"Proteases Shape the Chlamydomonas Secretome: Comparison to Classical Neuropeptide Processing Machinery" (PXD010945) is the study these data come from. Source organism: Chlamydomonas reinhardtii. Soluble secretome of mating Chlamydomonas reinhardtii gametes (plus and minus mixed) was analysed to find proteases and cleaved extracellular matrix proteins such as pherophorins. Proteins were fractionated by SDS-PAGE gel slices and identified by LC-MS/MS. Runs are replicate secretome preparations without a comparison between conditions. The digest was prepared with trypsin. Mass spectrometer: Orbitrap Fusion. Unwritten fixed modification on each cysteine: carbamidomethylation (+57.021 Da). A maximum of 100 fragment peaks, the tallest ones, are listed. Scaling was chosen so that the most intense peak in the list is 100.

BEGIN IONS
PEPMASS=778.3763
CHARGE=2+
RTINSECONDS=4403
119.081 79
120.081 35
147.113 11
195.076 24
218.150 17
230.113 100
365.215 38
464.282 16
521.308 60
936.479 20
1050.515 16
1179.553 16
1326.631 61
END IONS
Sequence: TQFENSNDVGVFAK (prob. 99%)
PTMs: none
Calculated mass: 1554.7314 Da
Mass error: +4.2 ppm
Matched intensity: 79%
Backbone bonds with an ion: 9 of 13
From protein: Eukaryotic translation initiation factor 6 (EIF6, A8HUE0)
Location: 5-18
Peak assignments:
120.081: imm F
147.113: y1
218.150: y2
230.113: b2
365.215: y3
464.282: y4
521.308: y5
936.479: y9
1050.515: y10
1179.553: y11
1326.631: y12